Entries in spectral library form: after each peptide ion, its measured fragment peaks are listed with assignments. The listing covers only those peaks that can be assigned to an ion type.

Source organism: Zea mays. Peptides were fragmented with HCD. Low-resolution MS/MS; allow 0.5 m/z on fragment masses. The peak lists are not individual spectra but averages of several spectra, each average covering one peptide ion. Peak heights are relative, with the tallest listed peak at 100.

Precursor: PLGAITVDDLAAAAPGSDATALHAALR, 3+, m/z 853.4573
211.21 [6] = b2,
339.25 [21] = b4,
359.32 [5] = y3,
452.39 [14] = b5,
553.42 [8] = b6,
567.45 [15] = y5,
631.60 [9] = b14-H2O^2 or y13-H2O^2,
634.50 [5] = b7-H2O,
636.49 [2] = y20^3,
640.64 [60] = b14^2 or y13^2,
652.57 [5] = b7,
680.57 [10] = y6,
681.58 [4] = y6 isotope,
751.57 [12] = y7,
882.59 [28] = b9,
883.59 [12] = b9 isotope,
923.65 [18] = y9,
924.63 [8] = y9 isotope,
967.72 [2] = a10,
977.62 [5] = b10-H2O,
995.63 [14] = b10,
1048.63 [5] = b11-H2O,
1125.71 [7] = y11,
1182.72 [14] = y12,
1279.76 [100] = y13 or b14,
1350.81 [14] = y14,
1351.81 [8] = y14 isotope,
1421.88 [9] = y15,
1563.97 [2] = y17
Estimated confidence: almost certain

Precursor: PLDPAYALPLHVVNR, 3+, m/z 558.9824
417.83 [15] = y7^2,
487.41 [14] = y4,
657.45 [6] = b6,
675.60 [14] = y12^2,
728.46 [9] = b7,
737.52 [9] = y6,
834.59 [100] = y7,
835.58 [25] = y7 isotope,
841.60 [4] = b8,
947.65 [18] = y8,
1018.69 [21] = y9,
1019.72 [6] = y9 isotope,
1181.76 [11] = y10,
1182.74 [4] = y10 isotope,
1252.80 [4] = y11
Estimated confidence: almost certain

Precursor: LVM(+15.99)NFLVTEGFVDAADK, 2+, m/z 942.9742
129.28 [46] = y1-H2O,
147.19 [20] = y1,
185.21 [36] = a2,
213.17 [28] = b2,
262.08 [54] = y2,
333.26 [25] = y3,
360.27 [24] = b3,
404.26 [44] = y4,
457.38 [15] = b4-NH3,
474.27 [16] = b4,
519.31 [36] = y5,
520.40 [15] = y5 isotope,
576.44 [27] = y11^2,
593.42 [16] = a5,
604.33 [26] = b5-NH3,
618.37 [27] = y6,
621.40 [37] = b5,
717.46 [26] = b6-NH3,
734.58 [16] = b6,
765.47 [17] = y7,
816.65 [17] = b7-NH3,
822.50 [48] = y8,
823.52 [25] = y8 isotope,
951.38 [26] = y9,
952.57 [17] = y9 isotope,
1052.58 [100] = y10,
1053.57 [44] = y10 isotope,
1151.66 [65] = y11,
1152.66 [44] = y11 isotope,
1264.72 [51] = y12,
1265.68 [39] = y12 isotope
Estimated confidence: almost certain